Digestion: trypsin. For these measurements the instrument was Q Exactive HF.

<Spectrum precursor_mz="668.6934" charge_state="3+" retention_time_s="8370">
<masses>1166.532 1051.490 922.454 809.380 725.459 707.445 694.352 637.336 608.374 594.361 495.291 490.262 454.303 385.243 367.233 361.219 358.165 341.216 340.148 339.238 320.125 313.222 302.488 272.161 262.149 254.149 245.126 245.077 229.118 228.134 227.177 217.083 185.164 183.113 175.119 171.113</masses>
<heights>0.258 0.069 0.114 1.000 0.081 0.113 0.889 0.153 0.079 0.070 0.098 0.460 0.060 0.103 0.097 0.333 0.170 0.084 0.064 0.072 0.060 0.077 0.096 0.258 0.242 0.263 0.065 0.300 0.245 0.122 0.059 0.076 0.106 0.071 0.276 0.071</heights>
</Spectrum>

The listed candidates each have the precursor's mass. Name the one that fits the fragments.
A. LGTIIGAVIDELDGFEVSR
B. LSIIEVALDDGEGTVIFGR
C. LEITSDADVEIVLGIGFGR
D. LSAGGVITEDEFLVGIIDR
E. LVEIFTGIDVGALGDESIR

The answer is A.

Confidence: 0.99
Peaks accounted for: 171.113 = b2, 175.119 = y1, 217.083 = int. DE-CO, 227.177 = int. II, 228.134 = int. GAV, 229.118 = int. ID, 245.077 = int. DE, 245.126 = y2-NH3, 254.149 = b3-H2O, 262.149 = y2, 272.161 = b3, 320.125 = int. DGF, 341.216 = int. IGAV, 361.219 = y3, 367.233 = b4-H2O, 385.243 = b4, 490.262 = y4, 608.374 = b7-H2O, 637.336 = y5, 694.352 = y6, 707.445 = b8-H2O, 725.459 = b8, 809.380 = y7, 922.454 = y8, 1051.490 = y9, 1166.532 = y10